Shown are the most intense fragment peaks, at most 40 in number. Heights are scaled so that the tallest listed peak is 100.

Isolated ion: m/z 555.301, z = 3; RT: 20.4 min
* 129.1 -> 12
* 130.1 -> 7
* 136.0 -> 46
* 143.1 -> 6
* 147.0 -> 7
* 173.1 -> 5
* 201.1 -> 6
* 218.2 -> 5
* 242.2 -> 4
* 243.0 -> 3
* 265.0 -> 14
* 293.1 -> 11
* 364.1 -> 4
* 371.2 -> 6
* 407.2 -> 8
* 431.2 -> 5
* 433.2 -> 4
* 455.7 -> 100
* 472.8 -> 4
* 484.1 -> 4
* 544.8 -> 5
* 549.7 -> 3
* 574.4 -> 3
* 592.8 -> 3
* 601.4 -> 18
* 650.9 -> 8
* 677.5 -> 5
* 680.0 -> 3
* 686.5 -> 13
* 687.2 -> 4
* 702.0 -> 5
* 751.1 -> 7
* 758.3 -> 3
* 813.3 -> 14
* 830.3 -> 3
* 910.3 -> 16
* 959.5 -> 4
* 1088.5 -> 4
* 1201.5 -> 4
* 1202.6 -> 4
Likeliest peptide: YEAVLEENKELKAK, probability 0.99
Molecular formula: C74H122N18O25
Share of listed intensity explained: 46%
Bonds covered: 8 of 13
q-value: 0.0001
From protein: c-Myc-binding protein (mycbp.L, A0A974HXW9)
Neutral mass: 1662.881 Da
Assigned peaks: 136.0 = imm Y | 601.4 = y10^2+ | 265.0 = a2 | 813.3 = y7-NH3 | 686.5 = y12^2+ | 129.1 = y1-H2O | 293.1 = b2 | 650.9 = y11^2+ or b11-H2O^2+ | 147.0 = y1 | 201.1 = y2-NH3 | 544.8 = y9^2+ | 218.2 = y2 | 1088.5 = y9 | 1201.5 = y10 | 959.5 = y8 | 364.1 = b3 | 830.3 = y7

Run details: Species of origin: Xenopus laevis. Proteins were cut into peptides with trypsin. Instrument: Orbitrap Fusion (fragmentation by HCD). Fragments were measured at unit resolution, so match them within 0.5 m/z.